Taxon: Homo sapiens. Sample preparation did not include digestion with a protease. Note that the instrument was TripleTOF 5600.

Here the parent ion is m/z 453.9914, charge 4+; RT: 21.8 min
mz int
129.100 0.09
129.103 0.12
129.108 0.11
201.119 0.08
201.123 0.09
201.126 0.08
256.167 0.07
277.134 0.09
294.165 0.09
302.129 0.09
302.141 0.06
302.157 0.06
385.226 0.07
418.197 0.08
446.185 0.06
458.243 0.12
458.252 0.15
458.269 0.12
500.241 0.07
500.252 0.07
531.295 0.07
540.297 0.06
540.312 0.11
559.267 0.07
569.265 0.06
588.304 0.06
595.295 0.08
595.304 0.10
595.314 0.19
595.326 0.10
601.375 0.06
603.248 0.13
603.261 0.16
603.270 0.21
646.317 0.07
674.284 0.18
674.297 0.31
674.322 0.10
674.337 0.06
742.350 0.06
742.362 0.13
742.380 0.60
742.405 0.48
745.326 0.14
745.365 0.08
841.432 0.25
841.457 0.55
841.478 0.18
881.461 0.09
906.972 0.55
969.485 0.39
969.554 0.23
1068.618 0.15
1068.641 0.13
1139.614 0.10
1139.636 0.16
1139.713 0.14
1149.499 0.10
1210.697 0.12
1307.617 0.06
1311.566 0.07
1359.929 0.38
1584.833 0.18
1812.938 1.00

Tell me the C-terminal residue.
W, that is, tryptophan.

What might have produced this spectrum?
DIRDCAAVKVFHRPW
Confidence in the match: 0.99

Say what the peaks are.
201.123 → a2+
302.129 → b5++
302.157 → y2+
385.226 → b3+
446.185 → internal-RDCA
458.252 → y3+
500.241 → b4+
540.312 → internal-VFHR
595.314 → y4+
603.261 → b5+
674.297 → b6+
742.380 → y5+
745.326 → b7+
841.457 → y6+
906.972 → p++
969.554 → y7+
1068.618 → y8+
1139.636 → y9+
1210.697 → y10+
1584.833 → y13+
1812.938 → p+